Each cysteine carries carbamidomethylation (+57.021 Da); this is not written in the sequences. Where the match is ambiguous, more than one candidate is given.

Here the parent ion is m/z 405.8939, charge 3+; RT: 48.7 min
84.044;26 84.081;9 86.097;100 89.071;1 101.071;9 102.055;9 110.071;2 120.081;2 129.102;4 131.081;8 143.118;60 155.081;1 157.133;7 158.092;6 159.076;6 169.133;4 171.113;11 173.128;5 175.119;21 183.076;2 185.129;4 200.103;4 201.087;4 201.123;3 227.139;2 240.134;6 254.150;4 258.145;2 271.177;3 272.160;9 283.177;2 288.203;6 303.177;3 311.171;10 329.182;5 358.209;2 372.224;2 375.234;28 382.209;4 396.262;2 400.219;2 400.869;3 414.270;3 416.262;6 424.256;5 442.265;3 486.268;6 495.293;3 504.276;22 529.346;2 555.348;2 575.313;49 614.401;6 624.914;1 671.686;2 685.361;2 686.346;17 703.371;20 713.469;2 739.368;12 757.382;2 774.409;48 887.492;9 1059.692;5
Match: GLSAIAQAESLR
Probability correct: 0.99
Mods: none | Monoisotopic mass: 1214.6619 Da | Share of listed intensity explained: 87% | Bonds covered: 10 of 11 | Observed mass: 1214.660 Da | Order taken from the database: G1-L2
Ion assignments: 86.097 (L/I immonium), 143.118 (a2), 575.313 (y5), 774.409 (y7), 375.234 (y3), 84.044 (E-H2O immonium), 504.276 (y4), 175.119 (y1), 703.371 (y6), 686.346 (y6-NH3), 171.113 (b2), 311.171 (b4-H2O), 887.492 (y8), 102.055 (E immonium), 272.160 (internal LSA), 101.071 (Q immonium), 131.081 (internal SA-CO), 157.133 (internal AI-CO), 486.268 (y4-H2O), 240.134 (b3-H2O), 158.092 (y1-NH3), 159.076 (internal SA), 288.203 (y2), 329.182 (b4), 173.128 (internal LS-CO), 424.256 (b5-H2O), 200.103 (internal AQ), 185.129 (internal AI), 254.150 (internal LSA-H2O), 201.087 (internal AE), 442.265 (b5), 271.177 (y2-NH3), 201.123 (internal LS), 495.293 (b6-H2O), 414.270 (a5), 685.361 (y6-H2O), 258.145 (b3), 400.219 (precursor-NH3 3+), 358.209 (y3-NH3), 183.076 (internal AE-H2O), 757.382 (y7-NH3)

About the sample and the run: The sample material stems from Schistosoma mansoni. Sample conditions: material: esophageal fragment of adult worm; time: adult, 45 days after mouse infection. The protein sample was treated with trypsin for digestion. The experiment used Q Exactive HF as its mass spectrometer.